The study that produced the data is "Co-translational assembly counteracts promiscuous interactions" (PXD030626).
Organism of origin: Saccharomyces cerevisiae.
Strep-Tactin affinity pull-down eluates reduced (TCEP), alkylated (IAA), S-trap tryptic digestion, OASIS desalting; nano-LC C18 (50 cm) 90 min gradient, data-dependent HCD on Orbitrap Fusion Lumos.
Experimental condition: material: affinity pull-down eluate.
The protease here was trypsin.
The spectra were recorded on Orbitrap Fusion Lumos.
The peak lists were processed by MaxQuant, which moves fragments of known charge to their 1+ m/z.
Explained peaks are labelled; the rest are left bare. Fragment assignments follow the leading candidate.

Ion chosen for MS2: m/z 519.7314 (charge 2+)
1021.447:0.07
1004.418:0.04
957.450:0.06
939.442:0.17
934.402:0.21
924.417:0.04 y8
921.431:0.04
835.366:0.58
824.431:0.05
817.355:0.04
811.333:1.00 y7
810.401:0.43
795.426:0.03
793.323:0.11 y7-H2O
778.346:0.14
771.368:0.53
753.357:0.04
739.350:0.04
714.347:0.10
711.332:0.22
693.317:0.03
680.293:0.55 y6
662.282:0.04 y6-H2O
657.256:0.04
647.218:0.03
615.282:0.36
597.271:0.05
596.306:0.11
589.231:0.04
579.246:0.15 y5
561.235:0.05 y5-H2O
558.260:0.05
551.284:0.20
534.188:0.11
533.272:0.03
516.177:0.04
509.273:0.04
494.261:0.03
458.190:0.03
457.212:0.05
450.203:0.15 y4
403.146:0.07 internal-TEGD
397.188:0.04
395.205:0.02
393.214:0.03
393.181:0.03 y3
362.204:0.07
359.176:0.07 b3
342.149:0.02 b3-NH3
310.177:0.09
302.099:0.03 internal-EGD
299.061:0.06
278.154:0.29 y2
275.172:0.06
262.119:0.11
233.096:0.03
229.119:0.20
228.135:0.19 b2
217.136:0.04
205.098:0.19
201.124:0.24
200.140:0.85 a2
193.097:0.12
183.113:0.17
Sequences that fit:
#1 NLMTEGDMK, 0.99
Chemical formula: C41H71N11O16S2; Calculated mass: 1037.4522 Da; Precursor error: -3.8 ppm; Matched intensity: 40%; Cleavages seen: 7 of 8; Taxon: Saccharomyces cerevisiae; Precursor neutral mass: 1037.448 Da; Residues the ladder does not order: M8-K9